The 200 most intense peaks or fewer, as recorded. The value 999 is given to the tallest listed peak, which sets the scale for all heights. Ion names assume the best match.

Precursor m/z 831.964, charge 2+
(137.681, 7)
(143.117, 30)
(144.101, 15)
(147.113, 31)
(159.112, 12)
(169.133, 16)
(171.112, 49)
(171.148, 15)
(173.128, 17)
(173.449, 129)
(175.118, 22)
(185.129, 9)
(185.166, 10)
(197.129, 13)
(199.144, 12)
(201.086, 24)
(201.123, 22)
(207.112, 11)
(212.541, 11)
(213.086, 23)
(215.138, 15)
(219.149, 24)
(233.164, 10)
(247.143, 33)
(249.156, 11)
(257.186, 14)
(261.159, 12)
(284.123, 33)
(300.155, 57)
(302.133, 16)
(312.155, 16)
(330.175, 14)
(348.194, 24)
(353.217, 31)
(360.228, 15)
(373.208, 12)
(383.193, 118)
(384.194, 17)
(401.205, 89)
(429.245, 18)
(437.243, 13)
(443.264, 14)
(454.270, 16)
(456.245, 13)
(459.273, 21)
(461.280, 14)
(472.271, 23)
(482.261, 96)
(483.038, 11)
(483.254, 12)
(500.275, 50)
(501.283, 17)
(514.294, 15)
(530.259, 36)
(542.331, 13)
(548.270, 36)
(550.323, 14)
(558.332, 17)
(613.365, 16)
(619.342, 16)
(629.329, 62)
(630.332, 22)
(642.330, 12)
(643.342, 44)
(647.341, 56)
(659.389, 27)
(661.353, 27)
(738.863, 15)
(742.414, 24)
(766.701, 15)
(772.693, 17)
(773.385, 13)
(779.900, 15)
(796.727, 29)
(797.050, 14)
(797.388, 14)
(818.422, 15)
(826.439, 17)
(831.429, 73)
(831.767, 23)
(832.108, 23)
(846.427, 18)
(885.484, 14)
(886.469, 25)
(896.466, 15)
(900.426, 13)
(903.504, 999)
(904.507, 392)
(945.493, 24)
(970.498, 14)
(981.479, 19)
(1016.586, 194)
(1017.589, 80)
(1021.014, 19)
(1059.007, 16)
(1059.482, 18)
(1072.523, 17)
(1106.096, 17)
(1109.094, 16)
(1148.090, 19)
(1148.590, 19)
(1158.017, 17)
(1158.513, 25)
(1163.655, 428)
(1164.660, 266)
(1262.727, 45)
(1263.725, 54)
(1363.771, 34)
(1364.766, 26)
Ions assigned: 175.118 is y1; 459.273 is y5; 558.332 is y6; 659.389 is y7; 903.504 is y9; 1016.586 is y10; 1163.655 is y11; 1262.727 is y12; 1363.771 is y13; 171.112 is b2; 300.155 is b3; 401.205 is b4; 500.275 is b5; 647.341 is b6; 885.484 is y9-H2O; 886.469 is y9-NH3; 383.193 is b4-H2O; 482.261 is b5-H2O; 629.329 is b6-H2O; 742.414 is b7-H2O; 143.117 is a2; 373.208 is a4; 619.342 is a6; 173.128 is int TV-CO; 201.086 is int AE; 201.123 is int TV; 219.149 is int VF-CO; 233.164 is int FI-CO; 247.143 is int VF; 261.159 is int FI; 284.123 is int AET-H2O; 302.133 is int AET; 348.194 is int TVF; 360.228 is int VFI; 384.194 is b4-H2O isotope; 501.283 is b5 isotope; 630.332 is b6-H2O isotope; 904.507 is y9 isotope; 1017.589 is y10 isotope; 1164.660 is y11 isotope; 1263.725 is y12 isotope; 1364.766 is y13 isotope
Call: VAETVFIPFTVGGGIR
Confidence in the match: high
Alternative assignments: none close
Mods: none; Elemental formula: C78H123N19O21; Intensity explained: 73%; Backbone bonds with an ion: 10 of 15; Measured neutral mass: 1661.913 Da; Stretches of unproven order: V1-A2, P8-F9, G12-I15

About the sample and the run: Recorded for this sample: material: cell lysate; treatment: vehicle (DMSO); time: 4 h. Proteins were cut into peptides with trypsin. For these measurements the instrument was Orbitrap Fusion.